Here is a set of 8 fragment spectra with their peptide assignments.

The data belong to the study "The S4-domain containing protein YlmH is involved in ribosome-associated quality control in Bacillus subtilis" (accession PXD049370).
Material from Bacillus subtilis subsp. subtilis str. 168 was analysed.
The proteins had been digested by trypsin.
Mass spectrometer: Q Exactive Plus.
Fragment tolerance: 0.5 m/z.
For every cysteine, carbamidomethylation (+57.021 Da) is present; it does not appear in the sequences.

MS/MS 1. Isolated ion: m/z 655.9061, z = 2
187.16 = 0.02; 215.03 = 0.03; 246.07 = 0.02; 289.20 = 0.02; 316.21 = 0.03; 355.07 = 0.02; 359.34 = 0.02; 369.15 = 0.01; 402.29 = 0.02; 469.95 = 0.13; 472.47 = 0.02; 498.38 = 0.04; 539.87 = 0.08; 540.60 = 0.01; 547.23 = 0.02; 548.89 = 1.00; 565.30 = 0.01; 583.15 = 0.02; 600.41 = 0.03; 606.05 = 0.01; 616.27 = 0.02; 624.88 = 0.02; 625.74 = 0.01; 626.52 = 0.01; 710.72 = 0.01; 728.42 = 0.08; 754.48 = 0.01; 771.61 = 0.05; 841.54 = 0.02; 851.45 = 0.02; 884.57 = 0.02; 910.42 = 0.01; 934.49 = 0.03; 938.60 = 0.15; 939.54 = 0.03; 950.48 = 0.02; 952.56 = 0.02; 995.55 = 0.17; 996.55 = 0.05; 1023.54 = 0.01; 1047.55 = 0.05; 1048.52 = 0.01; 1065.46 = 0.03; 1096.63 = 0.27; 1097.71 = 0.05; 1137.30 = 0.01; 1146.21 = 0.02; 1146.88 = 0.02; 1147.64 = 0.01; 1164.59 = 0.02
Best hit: TITGPIQQLIVK, probability 99%
Elemental formula: C60H107N15O17 | Mass error: +0.5 ppm | From protein: Methyl-accepting chemotaxis protein McpC (mcpC, P54576) | Location: 299-310
Assigned peaks: a(2)+ 187.16, b(2)+ 215.03, y(2)+ 246.07, b(3)+ 316.21, y(3)+ 359.34, y(8)++ or b(5)+ 469.95, y(9)++ 498.38, y(10)-H2O++ 539.87, y(10)++ 548.89, b(6)+ 583.15, y(5)+ 600.41, y(6)+ 728.42, b(9)-H2O+ 934.49, y(8)+ 938.60, y(8)+ 13C 939.54, y(9)+ 995.55, y(9)+ 13C 996.55, b(10)-H2O+ 1047.55, b(10)+ 1065.46, y(10)+ 1096.63, y(10)+ 13C 1097.71

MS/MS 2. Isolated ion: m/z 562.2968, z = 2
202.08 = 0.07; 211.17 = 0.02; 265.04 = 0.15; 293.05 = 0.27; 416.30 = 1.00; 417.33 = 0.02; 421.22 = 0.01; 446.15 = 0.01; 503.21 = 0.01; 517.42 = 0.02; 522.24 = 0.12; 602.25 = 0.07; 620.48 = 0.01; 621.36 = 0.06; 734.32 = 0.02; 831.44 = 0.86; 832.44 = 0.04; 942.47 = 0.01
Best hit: YEPLVPMFK, probability 99%
Elemental formula: C55H82N10O13S | Mass error: +0.6 ppm | From protein: Ribonuclease R (rnr, O32231) | Location: 389-397
Assigned peaks: a(2)+ 265.04, b(2)+ 293.05, y(7)++ 416.30, b(4)+ 503.21, y(4)+ 522.24, b(5)+ 602.25, y(5)+ 621.36, y(7)+ 831.44, y(7)+ 13C 832.44, y(8)-H2O+ 942.47

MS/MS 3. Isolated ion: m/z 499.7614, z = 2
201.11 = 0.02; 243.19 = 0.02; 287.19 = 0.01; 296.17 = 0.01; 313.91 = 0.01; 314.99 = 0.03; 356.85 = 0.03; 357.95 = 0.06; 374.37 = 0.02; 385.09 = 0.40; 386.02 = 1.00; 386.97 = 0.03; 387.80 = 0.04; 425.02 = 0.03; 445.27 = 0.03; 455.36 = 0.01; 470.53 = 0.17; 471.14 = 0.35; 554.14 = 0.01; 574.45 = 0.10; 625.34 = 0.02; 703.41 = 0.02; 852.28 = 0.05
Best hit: [Gln->pyro-Glu]-QIAEEAGGIK, probability 90%
Elemental formula: C43H71N11O16 | Mass error: +0.2 ppm | From protein: Methyl-accepting chemotaxis protein McpC (mcpC, P54576) | Location: 414-423
Assigned peaks: b(3)+ 296.17, y(4)+ 374.37, y(8)++ 387.80, b(4)+ 425.02, y(5)+ 445.27, y(6)+ 574.45, b(6)+ 625.34, y(7)+ 703.41, b(9)+ 852.28

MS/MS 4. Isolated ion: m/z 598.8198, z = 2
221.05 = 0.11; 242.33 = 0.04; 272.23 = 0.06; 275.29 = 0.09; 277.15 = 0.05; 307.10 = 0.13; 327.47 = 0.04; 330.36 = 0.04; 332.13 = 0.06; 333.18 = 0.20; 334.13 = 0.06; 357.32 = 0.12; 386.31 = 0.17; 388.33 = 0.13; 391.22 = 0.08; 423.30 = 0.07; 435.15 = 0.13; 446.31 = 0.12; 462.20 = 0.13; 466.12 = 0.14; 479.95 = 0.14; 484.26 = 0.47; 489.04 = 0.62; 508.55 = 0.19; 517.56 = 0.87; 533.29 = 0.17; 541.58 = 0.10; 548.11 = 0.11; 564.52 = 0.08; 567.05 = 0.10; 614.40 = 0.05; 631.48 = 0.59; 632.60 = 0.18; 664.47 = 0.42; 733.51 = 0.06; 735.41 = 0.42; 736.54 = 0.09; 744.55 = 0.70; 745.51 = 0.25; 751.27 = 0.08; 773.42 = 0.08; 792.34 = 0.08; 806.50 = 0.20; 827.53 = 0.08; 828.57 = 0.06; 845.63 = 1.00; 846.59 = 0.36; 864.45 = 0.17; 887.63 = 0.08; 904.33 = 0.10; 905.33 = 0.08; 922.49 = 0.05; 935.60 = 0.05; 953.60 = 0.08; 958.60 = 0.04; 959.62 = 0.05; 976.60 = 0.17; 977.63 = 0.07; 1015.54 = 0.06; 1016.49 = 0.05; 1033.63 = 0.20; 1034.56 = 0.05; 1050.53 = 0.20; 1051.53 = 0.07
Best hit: YGMTINELKK, probability 99%
Elemental formula: C53H89N13O16S | Mass error: -1.7 ppm | From protein: Probable peptidoglycan endopeptidase LytE (lytE, P54421) | Location: 103-112
Assigned peaks: b(2)+ 221.05, y(2)+ 275.29, y(3)+ 388.33, y(7)++ 423.30, b(4)-H2O+ 435.15, y(8)-H2O++ 479.95, y(8)++ 489.04, y(9)-H2O++ 508.55, y(9)++ or y(4)+ 517.56, y(5)-NH3+ 614.40, y(5)+ 631.48, y(5)+ 13C 632.60, y(6)+ 744.55, y(6)+ 13C 745.51, b(7)-NH3+ 792.34, y(7)-H2O+ 827.53, y(7)+ 845.63, y(7)+ 13C 846.59, b(8)+ 922.49, y(8)-H2O+ 958.60, y(8)-NH3+ 959.62, y(8)+ 976.60, y(8)+ 13C 977.63, y(9)-H2O+ 1015.54, y(9)-H2O+ 13C 1016.49, y(9)+ 1033.63, y(9)+ 13C 1034.56, b(9)+ 1050.53, b(9)+ 13C 1051.53

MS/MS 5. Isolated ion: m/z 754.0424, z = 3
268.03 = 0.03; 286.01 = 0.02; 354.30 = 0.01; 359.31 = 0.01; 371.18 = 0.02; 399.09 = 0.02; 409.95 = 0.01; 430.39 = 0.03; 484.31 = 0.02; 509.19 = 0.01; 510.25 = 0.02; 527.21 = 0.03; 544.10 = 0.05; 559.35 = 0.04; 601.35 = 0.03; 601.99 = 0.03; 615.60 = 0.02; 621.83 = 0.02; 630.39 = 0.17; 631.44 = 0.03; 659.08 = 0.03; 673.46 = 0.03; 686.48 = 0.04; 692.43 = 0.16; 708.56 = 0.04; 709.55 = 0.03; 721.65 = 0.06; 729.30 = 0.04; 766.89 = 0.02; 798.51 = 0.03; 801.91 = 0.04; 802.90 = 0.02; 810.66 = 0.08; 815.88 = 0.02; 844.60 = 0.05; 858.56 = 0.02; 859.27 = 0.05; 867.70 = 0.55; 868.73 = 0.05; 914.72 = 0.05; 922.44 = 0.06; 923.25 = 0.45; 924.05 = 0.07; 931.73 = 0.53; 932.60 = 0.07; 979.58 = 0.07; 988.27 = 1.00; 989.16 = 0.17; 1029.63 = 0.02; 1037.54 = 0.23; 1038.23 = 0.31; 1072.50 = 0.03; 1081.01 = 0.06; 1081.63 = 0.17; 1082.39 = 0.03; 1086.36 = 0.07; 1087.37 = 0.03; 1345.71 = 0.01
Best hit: VSVLQNCEEDKNDVAEALVK, probability 99%
Elemental formula: C94H158N26O36S | Mass error: +0.0 ppm | From protein: Probable RNA-binding protein YqeI (yqeI, P54454) | Location: 48-67
Assigned peaks: y(3)+ 359.31, b(4)+ 399.09, y(4)+ 430.39, b(5)+ 527.21, y(10)++ 544.10, y(5)+ 559.35, y(11)++ 601.35, y(6)+ 630.39, y(6)+ 13C 631.44, y(18)+++ 692.43, y(7)+ 729.30, y(14)++ 810.66, y(8)+ 844.60, y(15)++ 867.70, y(16)-H2O++ 922.44, y(16)++ 931.73, y(17)++ 988.27, y(18)++ 1037.54, y(19)++ 1081.01

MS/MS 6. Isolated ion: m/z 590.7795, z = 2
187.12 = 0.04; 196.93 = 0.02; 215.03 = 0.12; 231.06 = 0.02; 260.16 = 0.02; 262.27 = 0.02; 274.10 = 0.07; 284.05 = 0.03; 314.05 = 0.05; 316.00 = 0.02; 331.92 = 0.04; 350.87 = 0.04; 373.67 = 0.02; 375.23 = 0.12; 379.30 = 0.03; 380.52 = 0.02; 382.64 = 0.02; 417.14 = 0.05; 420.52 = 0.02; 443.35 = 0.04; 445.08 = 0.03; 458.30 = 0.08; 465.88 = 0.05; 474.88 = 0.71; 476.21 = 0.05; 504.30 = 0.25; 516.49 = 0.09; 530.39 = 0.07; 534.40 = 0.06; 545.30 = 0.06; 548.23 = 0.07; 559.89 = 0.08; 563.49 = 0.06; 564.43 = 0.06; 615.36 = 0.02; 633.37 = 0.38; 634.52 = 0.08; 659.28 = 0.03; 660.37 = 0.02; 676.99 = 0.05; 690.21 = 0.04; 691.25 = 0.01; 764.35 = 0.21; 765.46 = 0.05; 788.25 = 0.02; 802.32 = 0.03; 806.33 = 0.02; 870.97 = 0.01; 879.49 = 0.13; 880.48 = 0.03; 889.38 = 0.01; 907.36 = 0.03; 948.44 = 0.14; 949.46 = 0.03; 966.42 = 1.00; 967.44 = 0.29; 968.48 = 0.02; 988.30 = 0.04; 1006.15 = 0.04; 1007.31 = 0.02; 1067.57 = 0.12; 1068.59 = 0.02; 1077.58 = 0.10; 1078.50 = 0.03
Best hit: LTSDMEETVR, probability 99%
Elemental formula: C47H81N13O20S | Mass error: +0.2 ppm | From protein: Replicative helicase loading/DNA remodeling protein DnaB (dnaB, P07908) | Location: 175-184
Assigned peaks: a(2)+ 187.12, b(2)+ 215.03, y(3)+ 375.23, y(6)++ 382.64, b(4)+ 417.14, y(8)-H2O++ 474.88, y(4)+ 504.30, y(9)++ 534.40, b(5)+ 548.23, y(5)-H2O+ 615.36, y(5)+ 633.37, y(5)+ 13C 634.52, b(6)-H2O+ 659.28, y(6)+ 764.35, y(6)+ 13C 765.46, b(7)+ 806.33, y(7)+ 879.49, y(7)+ 13C 880.48, b(8)-H2O+ 889.38, b(8)+ 907.36, y(8)-H2O+ 948.44, y(8)+ 966.42, y(8)+ 13C 967.44, y(9)+ 1067.57, y(9)+ 13C 1068.59

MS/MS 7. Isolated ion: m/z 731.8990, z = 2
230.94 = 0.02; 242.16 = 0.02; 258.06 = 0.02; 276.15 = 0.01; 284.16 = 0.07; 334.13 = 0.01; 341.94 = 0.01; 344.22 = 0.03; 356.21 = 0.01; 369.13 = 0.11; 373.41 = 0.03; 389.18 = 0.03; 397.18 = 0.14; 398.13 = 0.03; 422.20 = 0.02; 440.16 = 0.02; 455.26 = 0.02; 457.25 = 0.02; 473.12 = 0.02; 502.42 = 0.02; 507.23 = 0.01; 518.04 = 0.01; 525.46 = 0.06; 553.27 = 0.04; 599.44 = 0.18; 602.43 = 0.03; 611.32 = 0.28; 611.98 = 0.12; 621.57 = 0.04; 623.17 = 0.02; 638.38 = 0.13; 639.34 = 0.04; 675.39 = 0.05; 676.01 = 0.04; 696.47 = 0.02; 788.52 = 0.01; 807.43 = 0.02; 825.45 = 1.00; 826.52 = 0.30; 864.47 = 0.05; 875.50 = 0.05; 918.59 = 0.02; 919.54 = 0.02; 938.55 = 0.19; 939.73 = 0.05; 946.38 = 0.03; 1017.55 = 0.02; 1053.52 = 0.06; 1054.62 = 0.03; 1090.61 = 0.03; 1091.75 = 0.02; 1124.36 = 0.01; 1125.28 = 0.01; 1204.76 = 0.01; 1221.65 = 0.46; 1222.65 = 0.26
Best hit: IKPADIPEPETPR, probability 99%
Elemental formula: C65H107N17O21 | Mass error: +0.5 ppm | From protein: Transcriptional activator RocR (rocR, P38022) | Location: 392-404
Assigned peaks: b(2)+ 242.16, y(3)+ 373.41, b(5)+ 525.46, y(5)+ 599.44, y(11)-H2O++ 602.43, y(11)++ 611.32, b(6)+ 638.38, b(6)+ 13C 639.34, y(12)++ 675.39, y(7)-H2O+ 807.43, y(7)+ 825.45, y(7)+ 13C 826.52, b(8)+ 864.47, y(8)+ 938.55, y(8)+ 13C 939.73, y(9)+ 1053.52, y(9)+ 13C 1054.62, b(10)+ 1090.61, b(10)+ 13C 1091.75, y(11)+ 1221.65, y(11)+ 13C 1222.65

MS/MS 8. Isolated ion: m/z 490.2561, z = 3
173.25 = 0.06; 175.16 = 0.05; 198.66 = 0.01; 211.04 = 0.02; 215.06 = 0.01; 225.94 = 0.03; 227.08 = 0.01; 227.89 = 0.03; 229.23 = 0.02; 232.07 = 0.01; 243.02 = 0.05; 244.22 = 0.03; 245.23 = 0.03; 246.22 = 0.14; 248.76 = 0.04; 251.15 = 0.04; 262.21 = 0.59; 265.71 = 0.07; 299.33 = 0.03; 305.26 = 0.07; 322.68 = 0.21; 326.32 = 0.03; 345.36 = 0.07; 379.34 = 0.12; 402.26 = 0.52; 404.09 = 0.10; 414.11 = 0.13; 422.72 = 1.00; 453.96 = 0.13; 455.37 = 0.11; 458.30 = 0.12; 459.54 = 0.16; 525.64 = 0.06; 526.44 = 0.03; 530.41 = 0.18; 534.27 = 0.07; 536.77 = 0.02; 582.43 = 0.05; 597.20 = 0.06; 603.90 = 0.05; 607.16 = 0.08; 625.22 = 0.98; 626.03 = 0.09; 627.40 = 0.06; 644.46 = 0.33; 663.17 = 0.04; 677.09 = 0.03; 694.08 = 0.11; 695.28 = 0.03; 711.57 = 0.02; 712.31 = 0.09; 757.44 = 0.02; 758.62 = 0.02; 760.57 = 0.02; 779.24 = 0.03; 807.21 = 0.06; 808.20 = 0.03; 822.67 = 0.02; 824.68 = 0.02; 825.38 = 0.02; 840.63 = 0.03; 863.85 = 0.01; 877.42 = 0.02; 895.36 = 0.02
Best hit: FSQYVSINQGVAR, probability 99%
Elemental formula: C65H101N19O20 | Mass error: -0.4 ppm | From protein: Methyl-accepting chemotaxis protein McpB (mcpB, P39215) | Location: 99-111
Assigned peaks: y(1)+ 175.16, y(2)+ 246.22, y(6)++ 322.68, y(3)+ 345.36, y(7)++ 379.34, y(4)+ 402.26, y(8)-H2O++ or y(8)-NH3++ 414.11, y(8)++ 422.72, y(5)+ 530.41, b(9)++ 534.27, b(5)+ 625.22, b(5)+ 13C 626.03, y(6)+ 644.46, b(6)+ 712.31, y(7)+ 757.44, b(7)+ 825.38